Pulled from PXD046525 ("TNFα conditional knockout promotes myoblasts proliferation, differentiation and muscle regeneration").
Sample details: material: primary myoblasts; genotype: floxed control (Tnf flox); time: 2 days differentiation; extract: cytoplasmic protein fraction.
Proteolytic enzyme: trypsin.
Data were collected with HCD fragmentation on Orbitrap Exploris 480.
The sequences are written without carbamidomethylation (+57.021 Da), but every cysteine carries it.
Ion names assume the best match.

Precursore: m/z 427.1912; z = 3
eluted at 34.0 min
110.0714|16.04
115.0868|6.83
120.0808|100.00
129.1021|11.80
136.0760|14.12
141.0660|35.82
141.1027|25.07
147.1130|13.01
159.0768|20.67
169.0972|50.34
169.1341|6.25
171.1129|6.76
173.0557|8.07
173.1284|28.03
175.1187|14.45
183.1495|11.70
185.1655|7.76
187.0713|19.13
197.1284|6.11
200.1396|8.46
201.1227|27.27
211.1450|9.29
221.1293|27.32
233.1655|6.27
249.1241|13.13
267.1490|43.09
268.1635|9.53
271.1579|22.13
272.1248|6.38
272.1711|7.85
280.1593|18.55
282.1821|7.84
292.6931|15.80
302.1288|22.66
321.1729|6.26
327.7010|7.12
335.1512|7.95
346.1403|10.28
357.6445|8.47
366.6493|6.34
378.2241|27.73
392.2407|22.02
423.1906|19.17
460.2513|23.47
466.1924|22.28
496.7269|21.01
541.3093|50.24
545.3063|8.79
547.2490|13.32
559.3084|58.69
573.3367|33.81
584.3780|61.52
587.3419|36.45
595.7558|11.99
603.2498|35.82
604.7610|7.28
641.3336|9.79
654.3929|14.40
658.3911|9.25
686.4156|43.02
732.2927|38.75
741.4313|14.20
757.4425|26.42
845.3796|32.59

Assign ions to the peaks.
175.12 is y1 +R | 335.15 is y2 +C | 466.19 is y3 +M | 603.25 is y4 +H | 302.13 is y4^2 | 732.29 is y5 +E | 366.65 is y5^2 | 845.38 is y6 +L | 423.19 is y6^2 | 496.73 is y7^2 +F | 547.25 is y8^2 +T | 604.76 is y9^2 +D | 187.07 is b2 +AD | 357.64 is y5-18^2 | 595.76 is y9-18^2 | 159.08 is a2 | 110.07 is imm. H | 120.08 is imm. F

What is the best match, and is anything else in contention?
{"ADTFLEHMCR": "99%"}

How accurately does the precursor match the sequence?
The calculated m/z equals 427.1901; accordingly, the error equals +2.5 ppm.

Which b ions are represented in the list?
b2.